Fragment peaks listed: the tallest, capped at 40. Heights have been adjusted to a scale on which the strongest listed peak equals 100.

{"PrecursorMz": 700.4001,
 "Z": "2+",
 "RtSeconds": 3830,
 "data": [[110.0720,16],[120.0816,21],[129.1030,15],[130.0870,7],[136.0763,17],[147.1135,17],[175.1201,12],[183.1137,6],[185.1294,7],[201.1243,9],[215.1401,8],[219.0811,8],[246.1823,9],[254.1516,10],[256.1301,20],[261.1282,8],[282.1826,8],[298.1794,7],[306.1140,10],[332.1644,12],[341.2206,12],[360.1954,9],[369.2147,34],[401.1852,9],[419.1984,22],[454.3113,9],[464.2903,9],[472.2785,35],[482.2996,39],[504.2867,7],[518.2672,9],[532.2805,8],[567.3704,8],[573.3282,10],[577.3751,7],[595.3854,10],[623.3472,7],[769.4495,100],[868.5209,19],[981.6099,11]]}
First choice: LSAM[+15.9949]LVPVTPEVK (prob. 0.99)
Chemical formula: C63H110N14O19S; Monoisotopic mass: 1398.7792 Da; Explained intensity: 66%; Protein match: High mobility group nucleosome-binding domain-containing protein 5 (HMGN5, P82970); Location: 23-35
Fragment assignments:
769.4495 → y7
482.2996 → y9-H2O(2+)
472.2785 → y4
419.1984 → b4
868.5209 → y8
147.1135 → y1
129.1030 → y1-H2O
332.1644 → AM[+15.9949]L internal
981.6099 → y9
306.1140 → SAM[+15.9949] internal
573.3282 → y5
254.1516 → b3-H2O
401.1852 → b4-H2O
201.1243 → b2
360.1954 → M[+15.9949]LV internal
246.1823 → y2
219.0811 → AM[+15.9949] internal
532.2805 → b5
261.1282 → M[+15.9949]L internal
504.2867 → a5
130.0870 → y1-NH3
623.3472 → PVTPEV internal
298.1794 → PVT internal
183.1137 → b2-H2O

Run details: Species of origin: Homo sapiens. Recorded for this sample: strain: U-2 OS; material: cells. Digest: trypsin. Instrument: Q Exactive HF, HCD.